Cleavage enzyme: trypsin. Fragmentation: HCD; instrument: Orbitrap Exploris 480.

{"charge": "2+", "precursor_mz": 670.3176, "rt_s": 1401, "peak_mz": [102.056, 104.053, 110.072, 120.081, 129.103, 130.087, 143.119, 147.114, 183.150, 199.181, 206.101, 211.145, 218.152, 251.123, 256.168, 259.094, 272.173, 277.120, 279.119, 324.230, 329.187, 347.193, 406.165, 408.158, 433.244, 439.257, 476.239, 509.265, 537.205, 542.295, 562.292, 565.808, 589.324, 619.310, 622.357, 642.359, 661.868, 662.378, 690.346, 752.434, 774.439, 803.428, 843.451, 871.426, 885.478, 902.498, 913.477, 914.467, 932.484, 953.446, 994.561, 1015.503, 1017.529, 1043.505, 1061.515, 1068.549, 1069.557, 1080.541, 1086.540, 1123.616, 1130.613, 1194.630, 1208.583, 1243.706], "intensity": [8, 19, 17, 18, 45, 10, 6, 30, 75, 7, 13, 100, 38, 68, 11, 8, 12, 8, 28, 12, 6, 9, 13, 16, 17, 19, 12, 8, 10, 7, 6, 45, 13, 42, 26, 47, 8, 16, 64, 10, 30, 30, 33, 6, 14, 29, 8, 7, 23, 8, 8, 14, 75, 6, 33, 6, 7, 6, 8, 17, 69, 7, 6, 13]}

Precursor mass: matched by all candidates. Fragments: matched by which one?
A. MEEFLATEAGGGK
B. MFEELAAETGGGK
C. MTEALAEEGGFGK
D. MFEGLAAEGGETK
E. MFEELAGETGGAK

E
Series b and y, matched ions: 6 for A, 10 for B, 2 for C, 6 for D and 13 for E.

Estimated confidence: confident
Fragment annotation: 102.056 = imm(E), 104.053 = imm(M), 120.081 = imm(F), 129.103 = y1-H2O, 130.087 = y1-NH3, 147.114 = y1, 218.152 = y2, 251.123 = a2, 279.119 = b2, 406.165 = internal FEE, 408.158 = b3, 433.244 = y5, 537.205 = b4, 562.292 = y6, 619.310 = y7, 690.346 = y8, 803.428 = y9, 914.467 = y10-H2O, 932.484 = y10, 1043.505 = y11-H2O, 1061.515 = y11, 1208.583 = y12